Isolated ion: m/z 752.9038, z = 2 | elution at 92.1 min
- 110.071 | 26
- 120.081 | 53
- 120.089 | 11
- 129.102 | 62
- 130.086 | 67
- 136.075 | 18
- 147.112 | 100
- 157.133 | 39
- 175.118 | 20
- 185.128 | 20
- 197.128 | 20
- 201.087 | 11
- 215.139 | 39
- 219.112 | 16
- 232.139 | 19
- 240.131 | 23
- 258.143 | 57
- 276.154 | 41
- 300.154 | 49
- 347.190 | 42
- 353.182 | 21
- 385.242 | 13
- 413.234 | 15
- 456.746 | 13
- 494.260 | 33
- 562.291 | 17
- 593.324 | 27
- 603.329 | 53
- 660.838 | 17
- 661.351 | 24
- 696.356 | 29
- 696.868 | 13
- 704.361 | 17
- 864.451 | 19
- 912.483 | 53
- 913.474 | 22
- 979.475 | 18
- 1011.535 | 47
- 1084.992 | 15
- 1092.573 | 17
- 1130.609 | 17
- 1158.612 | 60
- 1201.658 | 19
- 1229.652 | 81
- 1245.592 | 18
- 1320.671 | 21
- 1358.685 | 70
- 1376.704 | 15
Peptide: IADLLDRDVFAEK [0.99]
Elemental formula: C67H109N17O22; Monoisotopic mass: 1503.7933 Da; Precursor error: -0.2 ppm; Bond coverage: 11 of 12; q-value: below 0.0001; Source protein: Adenylosuccinate synthetase (purA, A0ABM5M3I2); Residues: 147-159; Organism: Bacillus atrophaeus; Measured neutral mass: 1503.793 Da; Residues whose order the peaks leave open: R7-D8
Marked peaks:
F immonium 120.081
y(1)-H2O 129.102
y(1)-NH3 130.086
y(1) 147.112
a(2) 157.133
b(2) 185.128
int AE 201.087
int FA 219.112
y(2)-H2O 258.143
y(2) 276.154
b(3) 300.154
y(3) 347.190
a(4) 385.242
b(4) 413.234
b(8)^2 456.746
y(4) 494.260
y(5) 593.324
y(10)^2 603.329
y(11)^2 660.838
y(12)^2 696.356
y(7) 864.451
b(8) 912.483
y(8) 979.475
b(9) 1011.535
y(9) 1092.573
a(10) 1130.609
b(10) 1158.612
a(11) 1201.658
b(11) 1229.652
y(11) 1320.671
b(12) 1358.685

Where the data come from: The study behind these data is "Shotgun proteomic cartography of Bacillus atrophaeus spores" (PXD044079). Sample species: Bacillus atrophaeus ATCC 9372. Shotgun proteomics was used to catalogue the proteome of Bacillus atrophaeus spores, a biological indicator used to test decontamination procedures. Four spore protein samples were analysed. Digestion of the proteins employed trypsin. Mass spectrometer: Q Exactive HF.